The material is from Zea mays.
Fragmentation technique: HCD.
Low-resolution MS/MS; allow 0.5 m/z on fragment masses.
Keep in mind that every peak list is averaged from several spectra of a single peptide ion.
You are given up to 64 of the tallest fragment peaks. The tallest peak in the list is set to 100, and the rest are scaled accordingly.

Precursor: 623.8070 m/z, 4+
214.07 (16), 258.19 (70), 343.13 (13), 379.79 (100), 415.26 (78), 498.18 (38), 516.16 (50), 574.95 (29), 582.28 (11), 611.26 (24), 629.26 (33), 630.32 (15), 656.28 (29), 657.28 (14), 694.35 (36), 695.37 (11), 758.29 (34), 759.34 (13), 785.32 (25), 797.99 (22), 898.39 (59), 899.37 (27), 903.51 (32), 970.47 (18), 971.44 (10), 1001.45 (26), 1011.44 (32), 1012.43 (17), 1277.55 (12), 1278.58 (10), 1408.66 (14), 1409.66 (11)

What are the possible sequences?
HHPGSIEAAAIMEHILEGSSFMK
Reliability: 0.99

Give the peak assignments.
379.79: b7++
415.26: b8++
498.18: b5-H2O
516.16: b5
574.95: y10++
582.28: y5-NH3
611.26: b6-H2O
629.26: b6
630.32: b6 isotope
656.28: y6
657.28: y6 isotope
758.29: b7
759.34: b7 isotope
785.32: y7
797.99: b15++
898.39: y8
899.37: y8 isotope
1011.44: y9
1012.43: y9 isotope
1277.55: y11
1278.58: y11 isotope
1408.66: y12
1409.66: y12 isotope